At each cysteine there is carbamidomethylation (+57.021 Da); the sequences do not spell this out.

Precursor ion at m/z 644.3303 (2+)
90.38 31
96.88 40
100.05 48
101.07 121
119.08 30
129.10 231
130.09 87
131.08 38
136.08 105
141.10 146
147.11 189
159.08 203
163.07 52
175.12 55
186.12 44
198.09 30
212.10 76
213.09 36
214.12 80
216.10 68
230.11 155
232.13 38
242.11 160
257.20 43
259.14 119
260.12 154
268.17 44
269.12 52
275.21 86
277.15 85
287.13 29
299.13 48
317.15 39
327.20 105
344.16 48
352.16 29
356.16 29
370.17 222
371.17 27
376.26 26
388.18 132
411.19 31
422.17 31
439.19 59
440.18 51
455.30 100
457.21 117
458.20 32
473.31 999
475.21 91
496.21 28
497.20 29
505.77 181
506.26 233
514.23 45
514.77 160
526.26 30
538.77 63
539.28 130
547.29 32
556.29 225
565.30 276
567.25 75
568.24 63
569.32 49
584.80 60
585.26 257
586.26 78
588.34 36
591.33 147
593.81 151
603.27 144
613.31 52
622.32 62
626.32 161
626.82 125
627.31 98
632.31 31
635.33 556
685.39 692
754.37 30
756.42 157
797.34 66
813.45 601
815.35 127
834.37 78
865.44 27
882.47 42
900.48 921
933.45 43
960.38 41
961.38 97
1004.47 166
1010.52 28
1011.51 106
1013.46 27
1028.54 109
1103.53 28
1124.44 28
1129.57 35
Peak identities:
m/z 147.11: y1
m/z 275.21: y2
m/z 376.26: y3
m/z 473.31: y4
m/z 588.34: y5
m/z 685.39: y6
m/z 756.42: y7
m/z 813.45: y8
m/z 900.48: y9
m/z 1028.54: y10
m/z 514.77: y10²⁺
m/z 565.30: y11²⁺
m/z 593.81: y12²⁺
m/z 159.08: b2
m/z 260.12: b3
m/z 388.18: b4
m/z 475.21: b5
m/z 603.27: b7
m/z 815.35: b9
m/z 1013.46: b11
m/z 129.10: y1-H2O
m/z 130.09: y1-NH3
m/z 257.20: y2-H2O
m/z 455.30: y4-H2O
m/z 882.47: y9-H2O
m/z 1010.52: y10-H2O
m/z 1011.51: y10-NH3
m/z 505.77: y10-H2O²⁺
m/z 506.26: y10-NH3²⁺
m/z 556.29: y11-H2O²⁺
m/z 584.80: y12-H2O²⁺
m/z 242.11: b3-H2O
m/z 370.17: b4-H2O
m/z 457.21: b5-H2O
m/z 514.23: b6-H2O
m/z 585.26: b7-H2O
m/z 797.34: b9-H2O
m/z 131.08: a2
m/z 232.13: a3
m/z 635.33: precursor-H2O²⁺
m/z 198.09: int QS-H2O
m/z 212.10: int TQ-H2O
m/z 213.09: int PD
m/z 216.10: int QS
m/z 230.11: int TQ
m/z 269.12: int GTQ-H2O
m/z 287.13: int GTQ
m/z 299.13: int TQS-H2O
m/z 317.15: int TQS
m/z 327.20: int PTK
m/z 344.16: int QSGA
m/z 411.19: int PDPT
m/z 539.28: int PDPTK
m/z 101.07: imm Q
ID: TGTQSGAPDPTKK (99%)
PTMs: none
Theoretical neutral mass: 1286.6466 Da
Matched intensity: 76%
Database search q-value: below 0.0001
Neutral mass: 1286.646 Da
Residues the ladder does not order: none

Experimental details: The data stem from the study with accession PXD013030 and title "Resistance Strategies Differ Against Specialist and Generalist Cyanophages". Sample details: organism: Synechococcus; treatment: cyanophage infection. The peptides come from proteins digested with trypsin. Fragment spectra were generated by HCD and measured on Q Exactive.